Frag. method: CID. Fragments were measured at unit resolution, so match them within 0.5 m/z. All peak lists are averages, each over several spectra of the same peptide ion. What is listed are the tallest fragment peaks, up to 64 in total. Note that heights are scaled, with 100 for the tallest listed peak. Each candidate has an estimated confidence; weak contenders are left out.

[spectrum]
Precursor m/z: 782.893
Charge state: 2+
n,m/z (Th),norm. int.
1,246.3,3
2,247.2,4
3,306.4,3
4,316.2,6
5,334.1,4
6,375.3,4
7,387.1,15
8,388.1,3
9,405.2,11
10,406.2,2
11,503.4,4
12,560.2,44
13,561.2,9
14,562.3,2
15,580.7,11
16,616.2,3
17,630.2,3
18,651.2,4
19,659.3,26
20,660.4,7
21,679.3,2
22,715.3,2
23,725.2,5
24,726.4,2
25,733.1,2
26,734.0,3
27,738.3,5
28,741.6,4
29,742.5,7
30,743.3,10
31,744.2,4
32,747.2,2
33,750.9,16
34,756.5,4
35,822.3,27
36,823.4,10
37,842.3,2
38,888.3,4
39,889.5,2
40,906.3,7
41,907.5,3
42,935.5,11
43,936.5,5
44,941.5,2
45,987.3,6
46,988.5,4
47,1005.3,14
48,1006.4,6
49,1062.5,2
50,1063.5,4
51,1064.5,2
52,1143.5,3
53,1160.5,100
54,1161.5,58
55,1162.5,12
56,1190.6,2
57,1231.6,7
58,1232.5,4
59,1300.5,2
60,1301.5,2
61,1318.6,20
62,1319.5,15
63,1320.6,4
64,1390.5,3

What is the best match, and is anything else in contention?
VM[Oxidation]SAPQLYVGQEAR
Posterior probability: 99%

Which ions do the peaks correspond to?
560.2 y5+ | 659.3 y6+ | 822.3 y7+ | 935.5 y8+ | 1063.5 y9+ | 1160.5 y10+ | 580.7 y10++ | 1231.6 y11+ | 1318.6 y12+ | 334.1 b3+ | 405.2 b4+ | 630.2 b6+ | 743.3 b7+ | 906.3 b8+ | 1005.3 b9+ | 1062.5 b10+ | 1190.6 b11+ | 1390.5 b13+ | 1143.5 y10-NH3+ | 1300.5 y12-H2O+ | 316.2 b3-H2O+ | 387.1 b4-H2O+ | 725.2 b7-H2O+ | 888.3 b8-H2O+ | 715.3 a7+ | 406.2 b4+ 13C | 561.2 y5+ 13C | 660.4 y6+ 13C | 744.2 b7+ 13C | 823.4 y7+ 13C | 936.5 y8+ 13C | 1006.4 b9+ 13C | 1064.5 y9+ 13C | 1161.5 y10+ 13C | 1232.5 y11+ 13C

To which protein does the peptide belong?
Uncharacterized lipoprotein YeaY (yeaY, P0AA91), residues 44 to 57.

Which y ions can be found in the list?
y5, y6, y7, y8, y9, y10, y11 and y12.